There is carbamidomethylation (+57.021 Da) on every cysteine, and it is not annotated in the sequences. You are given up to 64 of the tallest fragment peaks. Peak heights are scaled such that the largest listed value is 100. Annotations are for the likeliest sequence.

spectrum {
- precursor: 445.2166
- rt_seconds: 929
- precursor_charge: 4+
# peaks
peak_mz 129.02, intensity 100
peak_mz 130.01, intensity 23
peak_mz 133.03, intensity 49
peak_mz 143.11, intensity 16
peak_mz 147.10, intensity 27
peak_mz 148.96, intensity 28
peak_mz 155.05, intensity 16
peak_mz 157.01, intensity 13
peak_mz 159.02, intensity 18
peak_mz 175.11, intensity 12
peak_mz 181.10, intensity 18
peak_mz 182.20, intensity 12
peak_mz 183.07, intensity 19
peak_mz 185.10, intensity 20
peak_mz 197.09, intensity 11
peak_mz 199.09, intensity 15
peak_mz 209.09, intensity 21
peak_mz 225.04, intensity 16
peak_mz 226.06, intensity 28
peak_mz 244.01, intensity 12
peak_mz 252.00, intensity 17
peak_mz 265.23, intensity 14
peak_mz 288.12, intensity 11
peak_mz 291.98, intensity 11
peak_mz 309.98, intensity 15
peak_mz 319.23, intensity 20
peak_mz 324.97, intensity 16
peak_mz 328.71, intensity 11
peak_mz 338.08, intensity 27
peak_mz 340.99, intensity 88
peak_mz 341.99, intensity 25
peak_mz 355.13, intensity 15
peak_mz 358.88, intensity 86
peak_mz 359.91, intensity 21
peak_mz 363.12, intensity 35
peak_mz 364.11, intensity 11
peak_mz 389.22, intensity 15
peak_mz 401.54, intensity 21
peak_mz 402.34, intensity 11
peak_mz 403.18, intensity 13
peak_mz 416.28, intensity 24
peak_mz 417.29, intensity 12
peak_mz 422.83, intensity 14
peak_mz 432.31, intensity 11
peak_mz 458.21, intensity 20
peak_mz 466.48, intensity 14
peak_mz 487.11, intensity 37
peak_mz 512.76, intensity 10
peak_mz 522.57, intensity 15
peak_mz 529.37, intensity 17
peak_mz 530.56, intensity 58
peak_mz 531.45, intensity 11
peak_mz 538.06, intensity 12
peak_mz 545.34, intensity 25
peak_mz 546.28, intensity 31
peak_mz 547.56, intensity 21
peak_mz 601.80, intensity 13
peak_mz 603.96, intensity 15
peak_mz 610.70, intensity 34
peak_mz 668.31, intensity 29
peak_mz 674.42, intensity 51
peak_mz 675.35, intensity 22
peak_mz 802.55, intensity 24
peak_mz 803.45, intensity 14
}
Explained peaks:
mz,ion
147.10,y1
416.28,y3
545.34,y4
674.42,y5
802.55,y6
458.21,y7++
487.11,y8++
530.56,y9++
610.70,y10++
668.31,y11++
244.01,b2
432.31,b8++
129.02,y1-H2O
226.06,b2-H2O
355.13,b3-H2O
675.35,y5 isotope
803.45,y6 isotope
Putative peptide: ENEADCSGLKEELRK
Match confidence: high
Mass error: +3.4 ppm | Cleavages seen: 11 of 14 | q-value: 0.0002 | Residues whose order the peaks leave open: E1-N2, E3-A4, L13-R14

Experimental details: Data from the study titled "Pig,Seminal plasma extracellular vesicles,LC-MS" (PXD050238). The sample derives from Sus scrofa domesticus. Extracellular vesicles isolated from seminal plasma by differential ultracentrifugation and 0.22 µm filtration; lysed in 8 M urea, reduced, alkylated, trypsin-digested by FASP; C18 nano-LC with 12-step separation on Orbitrap Fusion, data-dependent MS/MS. The sample: strain: Yorkshire; material: seminal plasma extracellular vesicles; extract: ultracentrifugation-isolated vesicles, urea lysis, FASP trypsin digest. Protease used: trypsin. Precursors were fragmented using HCD; instrument: Orbitrap Fusion. Fragment masses are of low resolution, good to about 0.5 m/z.